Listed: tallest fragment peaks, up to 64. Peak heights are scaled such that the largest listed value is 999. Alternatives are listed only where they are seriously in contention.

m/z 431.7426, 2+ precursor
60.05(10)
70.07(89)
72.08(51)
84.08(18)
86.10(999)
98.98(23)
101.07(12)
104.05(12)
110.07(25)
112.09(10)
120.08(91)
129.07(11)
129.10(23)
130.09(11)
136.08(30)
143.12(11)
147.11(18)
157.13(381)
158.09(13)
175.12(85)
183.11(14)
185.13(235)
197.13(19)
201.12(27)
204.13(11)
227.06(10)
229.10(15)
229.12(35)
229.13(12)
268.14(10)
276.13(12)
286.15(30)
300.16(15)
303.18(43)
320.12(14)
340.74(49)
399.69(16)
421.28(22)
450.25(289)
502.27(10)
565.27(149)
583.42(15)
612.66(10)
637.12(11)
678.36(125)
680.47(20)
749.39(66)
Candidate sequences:
* LALDFGAR (0.99)
Chemical formula: C39H63N11O11; Explained intensity: 83%; Source protein: Glyceronephosphate O-acyltransferase 2 (gnpat2, A0A8P4GG48); Residues the ladder does not order: G6-A7
Ion assignments:
86.10  imm L/I
101.07  int. GA-28
112.09  imm R-17
120.08  imm F
129.07  int. GA
157.13  a2
158.09  y1-17
175.12  y1
185.13  b2
201.12  int. LD-28
229.12  int. LD
229.13  y2-17
276.13  int. FGA
286.15  y3-17
300.16  int. ALD
303.18  y3
320.12  int. DFG
450.25  y4
565.27  y5
678.36  y6
749.39  y7

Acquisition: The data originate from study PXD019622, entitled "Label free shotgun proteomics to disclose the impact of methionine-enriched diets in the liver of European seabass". Source species: Dicentrarchus labrax. Protein cleavage by trypsin. The mass spectrometer was Q Exactive.